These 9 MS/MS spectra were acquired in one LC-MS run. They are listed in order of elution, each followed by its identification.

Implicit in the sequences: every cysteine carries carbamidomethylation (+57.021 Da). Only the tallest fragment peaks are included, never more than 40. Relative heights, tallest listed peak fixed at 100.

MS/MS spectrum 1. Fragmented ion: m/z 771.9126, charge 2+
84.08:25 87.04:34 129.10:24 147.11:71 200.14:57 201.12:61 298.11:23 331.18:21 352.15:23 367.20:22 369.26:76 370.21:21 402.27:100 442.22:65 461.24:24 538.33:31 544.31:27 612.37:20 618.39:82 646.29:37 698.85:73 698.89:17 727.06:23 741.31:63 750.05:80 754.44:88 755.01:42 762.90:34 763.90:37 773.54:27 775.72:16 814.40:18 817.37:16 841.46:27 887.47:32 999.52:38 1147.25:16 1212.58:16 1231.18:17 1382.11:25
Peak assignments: 147.11: y1, 461.24: y4, 999.52: y9, 201.12: b2, 544.31: b6, 698.85: b14^2, 200.14: y2-18, 814.40: y7-17, 762.90: prec-18^2, 84.08: Imm-K-17
Peptide: SLGSAKPAQLEENAK
P(correct): 90%
Runners-up: none found
Intensity explained: 28%
Cleavages seen: 4 of 14
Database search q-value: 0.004
Taxon: Equus caballus

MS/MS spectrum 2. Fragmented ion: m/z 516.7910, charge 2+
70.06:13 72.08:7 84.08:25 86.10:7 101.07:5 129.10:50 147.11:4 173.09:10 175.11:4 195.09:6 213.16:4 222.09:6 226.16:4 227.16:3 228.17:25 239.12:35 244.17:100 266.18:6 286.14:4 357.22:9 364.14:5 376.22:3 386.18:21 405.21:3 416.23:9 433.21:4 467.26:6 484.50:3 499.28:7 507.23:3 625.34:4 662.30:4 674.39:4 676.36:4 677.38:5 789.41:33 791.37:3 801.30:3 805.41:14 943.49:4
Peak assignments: 147.11: y1, 244.17: y2, 676.36: y6, 805.41: y7, 467.26: y8^2, 228.17: b2, 357.22: b3, 674.39: b6, 789.41: b7, 129.10: y1-18, 226.16: y2-18, 286.14: int GID, 405.21: int KEF, 433.21: int FGID, 70.06: Imm-P, 72.08: Imm-V, 84.08: Imm-K-17, 86.10: Imm-L/I
Peptide: VKEFGIDPK
P(correct): 99%
Runners-up: none found
Intensity explained: 67%
Cleavages seen: 6 of 8
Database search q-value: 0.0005

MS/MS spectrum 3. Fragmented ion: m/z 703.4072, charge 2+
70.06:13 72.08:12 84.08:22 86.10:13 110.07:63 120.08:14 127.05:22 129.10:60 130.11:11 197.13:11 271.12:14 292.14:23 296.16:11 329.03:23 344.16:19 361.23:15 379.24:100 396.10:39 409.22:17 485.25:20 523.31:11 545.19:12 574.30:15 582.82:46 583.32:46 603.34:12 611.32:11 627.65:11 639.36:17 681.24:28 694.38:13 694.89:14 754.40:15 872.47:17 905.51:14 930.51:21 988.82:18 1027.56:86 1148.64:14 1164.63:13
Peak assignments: 930.51: y8, 1027.56: y9, 1164.63: y10, 582.82: y10^2, 639.36: y11^2, 379.24: b3, 523.31: b10^2, 574.30: y10-17^2, 361.23: b3-18, 694.89: prec-17^2, 70.06: Imm-P, 72.08: Imm-V, 84.08: Imm-K-17, 86.10: Imm-L/I, 110.07: Imm-H, 583.32: y10^2+i
Peptide: KIHPQTVIAGWR
P(correct): 90%
Runners-up: none found
Intensity explained: 53%
Cleavages seen: 5 of 11
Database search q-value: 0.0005
Taxon: Equus caballus

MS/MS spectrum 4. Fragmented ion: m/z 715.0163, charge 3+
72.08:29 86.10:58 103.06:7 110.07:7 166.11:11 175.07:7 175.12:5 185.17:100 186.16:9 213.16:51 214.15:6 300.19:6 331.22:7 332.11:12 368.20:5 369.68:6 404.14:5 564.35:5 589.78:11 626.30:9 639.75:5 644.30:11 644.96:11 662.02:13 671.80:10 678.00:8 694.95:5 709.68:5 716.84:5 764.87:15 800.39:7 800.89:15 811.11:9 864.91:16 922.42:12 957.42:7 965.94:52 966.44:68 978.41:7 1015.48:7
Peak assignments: 175.12: y1, 331.22: y2, 166.11: y2^2, 369.68: y5^2, 764.87: y12^2, 800.39: y13^2, 864.91: y14^2, 922.42: y15^2, 965.94: y16^2, 644.30: y16^3, 1015.48: y17^2, 213.16: b2, 300.19: b3, 957.42: y16-17^2, 185.17: a2, 332.11: int SDE, 72.08: Imm-V, 86.10: Imm-L/I, 966.44: y16^2+i
Peptide: LVSDEAEASKFVEEYDRR
P(correct): 99%
Runners-up: none found
Intensity explained: 75%
Cleavages seen: 9 of 17
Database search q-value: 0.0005
Taxon: Equus caballus

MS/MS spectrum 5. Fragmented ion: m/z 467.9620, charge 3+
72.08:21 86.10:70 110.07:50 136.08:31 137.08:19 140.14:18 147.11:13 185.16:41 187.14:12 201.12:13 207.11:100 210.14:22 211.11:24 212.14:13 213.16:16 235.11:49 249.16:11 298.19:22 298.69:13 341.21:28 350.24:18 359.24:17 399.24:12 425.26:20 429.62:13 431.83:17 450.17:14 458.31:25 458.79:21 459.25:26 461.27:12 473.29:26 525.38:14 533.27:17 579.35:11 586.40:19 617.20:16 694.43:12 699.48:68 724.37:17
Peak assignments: 359.24: y3, 458.31: y4, 298.19: y5^2, 429.62: y11^3, 694.43: b6, 211.11: b2-18, 201.12: a2, 72.08: Imm-V, 86.10: Imm-L/I, 110.07: Imm-H
Peptide: DLRPVLLHVAIR
P(correct): 90%
Runners-up: none found
Intensity explained: 27%
Cleavages seen: 5 of 11
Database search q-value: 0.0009
Taxon: Equus caballus

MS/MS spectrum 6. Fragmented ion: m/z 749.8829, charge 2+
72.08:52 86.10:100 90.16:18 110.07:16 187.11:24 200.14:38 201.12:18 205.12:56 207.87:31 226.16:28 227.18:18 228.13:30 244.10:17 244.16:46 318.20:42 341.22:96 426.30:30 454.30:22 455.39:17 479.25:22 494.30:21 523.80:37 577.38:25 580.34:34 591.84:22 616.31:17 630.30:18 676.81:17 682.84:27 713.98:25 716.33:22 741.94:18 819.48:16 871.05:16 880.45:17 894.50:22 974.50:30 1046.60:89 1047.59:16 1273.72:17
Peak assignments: 205.12: y2, 318.20: y3, 228.13: b2, 187.11: y2-18, 630.30: b5-17, 200.14: a2, 72.08: Imm-V, 86.10: Imm-L/I
Peptide: NIQQYNSFVSLSV
P(correct): 90%
Runners-up: none found
Intensity explained: 29%
Cleavages seen: 3 of 12
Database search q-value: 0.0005

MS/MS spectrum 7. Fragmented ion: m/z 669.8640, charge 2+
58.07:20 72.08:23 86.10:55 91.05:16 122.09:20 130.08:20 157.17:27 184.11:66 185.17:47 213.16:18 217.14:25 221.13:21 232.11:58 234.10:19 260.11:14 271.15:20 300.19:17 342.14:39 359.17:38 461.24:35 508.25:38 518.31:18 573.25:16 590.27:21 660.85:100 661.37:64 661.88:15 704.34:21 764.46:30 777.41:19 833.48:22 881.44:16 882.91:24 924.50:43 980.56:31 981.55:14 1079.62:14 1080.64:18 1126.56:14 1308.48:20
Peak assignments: 518.31: y4, 833.48: y7, 980.56: y8, 1079.62: y9, 260.11: b2, 359.17: b3, 342.14: b3-17, 590.27: b5-17, 232.11: a2, 660.85: prec-18^2, 72.08: Imm-V, 86.10: Imm-L/I, 1080.64: y9+i
Peptide: QMVFTLTVPFR
P(correct): 90%
Runners-up: none found
Intensity explained: 39%
Cleavages seen: 4 of 10
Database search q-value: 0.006
Taxon: Equus caballus

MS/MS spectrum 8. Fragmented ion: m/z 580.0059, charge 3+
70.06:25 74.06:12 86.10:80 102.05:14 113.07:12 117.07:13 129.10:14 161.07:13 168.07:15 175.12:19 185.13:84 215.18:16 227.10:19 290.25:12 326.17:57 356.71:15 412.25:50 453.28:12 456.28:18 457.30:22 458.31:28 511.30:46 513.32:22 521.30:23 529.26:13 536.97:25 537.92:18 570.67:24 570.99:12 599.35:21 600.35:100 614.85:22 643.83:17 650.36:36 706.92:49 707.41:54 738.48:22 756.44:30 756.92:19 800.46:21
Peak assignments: 175.12: y1, 513.32: y5, 600.35: y6, 800.46: y8, 185.13: b2, 70.06: Imm-P, 74.06: Imm-T, 86.10: Imm-L/I, 102.05: Imm-E
Peptide: ALEADLVLLTVSGPALR
P(correct): 90%
Runners-up: none found
Intensity explained: 33%
Cleavages seen: 5 of 16
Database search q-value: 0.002
Taxon: Equus caballus

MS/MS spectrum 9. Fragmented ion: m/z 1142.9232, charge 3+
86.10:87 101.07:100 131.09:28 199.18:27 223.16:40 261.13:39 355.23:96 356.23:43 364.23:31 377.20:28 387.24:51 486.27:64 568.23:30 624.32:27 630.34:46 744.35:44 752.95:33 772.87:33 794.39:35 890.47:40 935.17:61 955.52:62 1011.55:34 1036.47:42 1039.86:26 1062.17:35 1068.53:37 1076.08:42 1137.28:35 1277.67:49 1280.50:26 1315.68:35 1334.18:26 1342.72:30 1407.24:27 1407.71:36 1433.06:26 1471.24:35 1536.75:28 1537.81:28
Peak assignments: 377.20: y3, 752.95: y13^2, 1011.55: y17^2, 1277.67: y21^2, 1471.24: y24^2, 1536.75: y25^2, 355.23: b3, 486.27: b4, 744.35: b6, 1036.47: b8, 199.18: a2, 86.10: Imm-L/I, 101.07: Imm-Q
Peptide: ILQMEEEYIQQLCEDIIHLKPDVVITEK
P(correct): 90%
Runners-up: none found
Intensity explained: 41%
Cleavages seen: 8 of 27
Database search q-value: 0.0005

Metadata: Sample: Equus caballus. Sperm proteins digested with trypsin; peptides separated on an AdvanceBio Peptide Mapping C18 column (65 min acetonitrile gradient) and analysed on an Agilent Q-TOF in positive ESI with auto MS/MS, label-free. Sample conditions: material: spermatozoa; method: reversed-phase UHPLC, positive ESI, Q-TOF, auto MS/MS, label-free. Digestion was done with trypsin. Fragmented by CID.